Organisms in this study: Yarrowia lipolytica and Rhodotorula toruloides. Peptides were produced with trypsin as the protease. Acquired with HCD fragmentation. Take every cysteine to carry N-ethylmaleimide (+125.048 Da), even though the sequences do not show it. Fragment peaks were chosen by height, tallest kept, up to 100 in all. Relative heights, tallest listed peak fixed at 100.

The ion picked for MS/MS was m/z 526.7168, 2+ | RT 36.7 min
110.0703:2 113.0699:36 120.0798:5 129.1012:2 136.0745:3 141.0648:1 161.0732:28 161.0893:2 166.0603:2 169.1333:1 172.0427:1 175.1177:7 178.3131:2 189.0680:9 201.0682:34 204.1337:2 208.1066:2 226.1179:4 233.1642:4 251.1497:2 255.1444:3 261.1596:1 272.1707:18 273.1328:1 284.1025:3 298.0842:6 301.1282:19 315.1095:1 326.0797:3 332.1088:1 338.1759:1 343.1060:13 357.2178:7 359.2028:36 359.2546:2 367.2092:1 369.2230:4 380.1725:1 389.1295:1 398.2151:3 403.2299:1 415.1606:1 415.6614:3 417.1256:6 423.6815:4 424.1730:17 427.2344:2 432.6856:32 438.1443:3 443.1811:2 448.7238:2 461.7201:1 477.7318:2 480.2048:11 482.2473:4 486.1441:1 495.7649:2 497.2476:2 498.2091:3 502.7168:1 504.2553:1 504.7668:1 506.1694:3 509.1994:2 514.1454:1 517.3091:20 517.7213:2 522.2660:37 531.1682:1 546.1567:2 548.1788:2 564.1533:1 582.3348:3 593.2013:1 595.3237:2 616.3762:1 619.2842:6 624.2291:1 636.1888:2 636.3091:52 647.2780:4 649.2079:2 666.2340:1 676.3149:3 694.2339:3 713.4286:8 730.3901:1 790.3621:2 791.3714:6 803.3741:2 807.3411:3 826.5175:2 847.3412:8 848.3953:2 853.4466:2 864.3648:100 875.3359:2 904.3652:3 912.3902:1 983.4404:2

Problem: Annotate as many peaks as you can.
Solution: 175.1177 = y1; 272.1707 = y2; 359.2028 = y3; 522.2660 = y4; 636.3091 = y5; 864.3648 = y6; 432.6856 = y6^2; 498.2091 = y7^2; 189.0680 = b2; 417.1256 = b3; 531.1682 = b4; 694.2339 = b5; 255.1444 = y2-NH3; 504.2553 = y4-H2O; 619.2842 = y5-NH3; 847.3412 = y6-NH3; 423.6815 = y6-H2O^2; 424.1730 = y6-NH3^2; 514.1454 = b4-NH3; 161.0732 = a2; 389.1295 = a3; 666.2340 = a5; 315.1095 = int(CN-CO); 343.1060 = int(CN); 506.1694 = int(CNY); 593.2013 = int(CNYS); 136.0745 = imm(Y)

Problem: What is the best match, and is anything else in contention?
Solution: GMCNYSPR [firm]